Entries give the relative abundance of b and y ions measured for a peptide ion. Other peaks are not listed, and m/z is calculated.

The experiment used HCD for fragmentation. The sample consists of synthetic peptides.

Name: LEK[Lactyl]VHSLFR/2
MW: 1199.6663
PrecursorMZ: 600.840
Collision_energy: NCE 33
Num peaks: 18
175.12 34 y1
243.13 21 b2
322.19 9 y2
330.18 13 y5++
379.72 4 y6++
435.27 9 y3
443.25 52 b3
479.78 35 y7++
522.30 44 y4
542.32 6 b4
544.30 18 y8++
659.36 100 y5
679.38 5 b5
758.43 62 y6
766.41 3 b6
879.49 2 b7
958.55 52 y7
1087.59 15 y8

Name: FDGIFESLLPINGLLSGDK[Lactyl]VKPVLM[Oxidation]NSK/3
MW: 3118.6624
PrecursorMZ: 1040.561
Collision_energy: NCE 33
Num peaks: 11
147.11 30 y1
263.10 48 b2
320.12 100 b3
433.21 26 b4
804.43 66 y7
932.52 37 y8
1049.58 65 y19++
1231.71 26 y10
1403.76 40 y12
1490.79 42 y13
1603.87 27 y14

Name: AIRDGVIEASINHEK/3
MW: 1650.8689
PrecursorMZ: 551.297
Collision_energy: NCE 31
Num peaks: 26
147.11 37 y1
185.13 61 b2
207.11 5 y3++
276.16 10 y2
320.67 4 y5++
364.19 15 y6++
399.71 12 y7++
413.21 19 y3
427.74 5 b8++
456.26 3 b4
463.26 2 b9++
506.77 1 b10++
520.77 2 y9++
527.26 24 y4
612.35 100 b6
640.34 19 y5
656.33 3 y12++
725.43 31 b7
727.37 39 y6
753.39 10 b14++
798.41 36 y7
854.47 11 b8
925.51 4 b9
927.45 24 y8
1012.54 3 b10
1040.54 5 y9

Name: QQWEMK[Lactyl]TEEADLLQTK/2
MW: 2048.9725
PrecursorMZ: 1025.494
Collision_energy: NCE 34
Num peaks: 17
147.11 35 y1
248.16 56 y2
257.12 69 b2
376.22 49 y3
443.20 26 b3
489.30 60 y4
602.39 54 y5
717.41 42 y6
788.45 32 y7
903.40 15 b6
917.49 38 y8
1046.54 46 y9
1147.58 100 y10
1347.70 56 y11
1478.74 49 y12
1607.78 31 y13
1793.86 24 y14